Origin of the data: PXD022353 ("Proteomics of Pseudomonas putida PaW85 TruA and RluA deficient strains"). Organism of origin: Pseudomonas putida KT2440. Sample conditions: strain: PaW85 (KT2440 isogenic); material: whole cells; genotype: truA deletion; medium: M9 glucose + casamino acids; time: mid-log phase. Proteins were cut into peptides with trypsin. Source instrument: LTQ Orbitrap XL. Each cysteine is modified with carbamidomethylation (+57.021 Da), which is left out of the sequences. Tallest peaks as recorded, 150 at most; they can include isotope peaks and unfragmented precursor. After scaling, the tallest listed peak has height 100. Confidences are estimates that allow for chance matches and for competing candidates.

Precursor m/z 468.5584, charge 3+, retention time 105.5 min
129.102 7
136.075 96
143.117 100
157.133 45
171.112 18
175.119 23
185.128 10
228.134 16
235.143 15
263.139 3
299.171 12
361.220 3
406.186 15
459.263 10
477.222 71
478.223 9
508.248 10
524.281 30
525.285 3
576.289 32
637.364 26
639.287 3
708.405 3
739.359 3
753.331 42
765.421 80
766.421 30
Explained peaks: 175.119 = y1 +R | 406.186 = y3 +CA | 477.222 = y4 +A | 576.289 = y5 +V | 739.359 = y6 +Y | 263.139 = b2 +VY | 235.143 = a2 | 136.075 = immonium Y | 478.223 = y4 M+1
Matches:
  VYTDVSYVACAR (prob. 99%)
Modifications: only the fixed ones; Elemental formula: C61H94N16O20S; Bonds covered: 6 of 11; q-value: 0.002; Residues whose order the peaks leave open: V1-Y2, T3-S6, C10-A11
Likely co-fragmented peptide: GIGALYVSR (2+), giving 171.112 = b2 | 228.134 = b3 | 299.171 = b4 | 361.220 = y3 | 524.281 = y4 | 637.364 = y5 | 708.405 = y6 | 765.421 = y7